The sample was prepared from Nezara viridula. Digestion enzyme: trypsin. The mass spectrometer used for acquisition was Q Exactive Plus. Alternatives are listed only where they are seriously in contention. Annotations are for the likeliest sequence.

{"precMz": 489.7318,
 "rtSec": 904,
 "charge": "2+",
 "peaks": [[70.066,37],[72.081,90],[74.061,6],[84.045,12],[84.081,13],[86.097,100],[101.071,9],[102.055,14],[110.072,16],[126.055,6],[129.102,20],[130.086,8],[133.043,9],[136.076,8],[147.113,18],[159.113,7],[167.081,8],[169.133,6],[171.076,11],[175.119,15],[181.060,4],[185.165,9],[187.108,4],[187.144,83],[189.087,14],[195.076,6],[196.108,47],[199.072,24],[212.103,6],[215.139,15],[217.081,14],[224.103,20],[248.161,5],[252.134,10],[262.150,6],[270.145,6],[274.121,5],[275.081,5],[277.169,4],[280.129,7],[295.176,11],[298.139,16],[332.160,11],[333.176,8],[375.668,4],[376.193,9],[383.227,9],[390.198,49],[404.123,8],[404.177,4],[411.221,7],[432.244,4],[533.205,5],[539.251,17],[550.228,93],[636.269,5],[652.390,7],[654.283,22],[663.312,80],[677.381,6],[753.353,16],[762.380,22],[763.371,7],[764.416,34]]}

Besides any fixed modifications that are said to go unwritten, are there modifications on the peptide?
Yes. To report: carbamidomethylation on C5.

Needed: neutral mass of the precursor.
Taking the proton mass 1.00728 off the m/z and then multiplying by 2 gives 977.449 Da.

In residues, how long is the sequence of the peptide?
Residue count: 9.

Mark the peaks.
147.113,y1 +K
333.176,y3 +GE
390.198,y4 +G
550.228,y5 +C(+57.02)
663.312,y6 +L
332.160,y6(2+)
762.380,y7 +V
217.081,b2 +ES
129.102,y1-18
130.086,y1-17
533.205,y5-17
199.072,b2-18
298.139,b3-18
411.221,b4-18
102.055,a1
189.087,a2
159.113,int SV-28
187.108,int SV
274.121,int LC(+57.02)
275.081,int C(+57.02)GG
404.123,int C(+57.02)GGE
72.081,V immonium
84.045,E-18 immonium
84.081,K-17 immonium
86.097,L/I immonium
133.043,C(cam) immonium

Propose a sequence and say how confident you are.
ESVLC(+57.02)GGEK - 99%

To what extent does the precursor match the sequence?
theoretical_mz=489.7317; error=+0.3 ppm.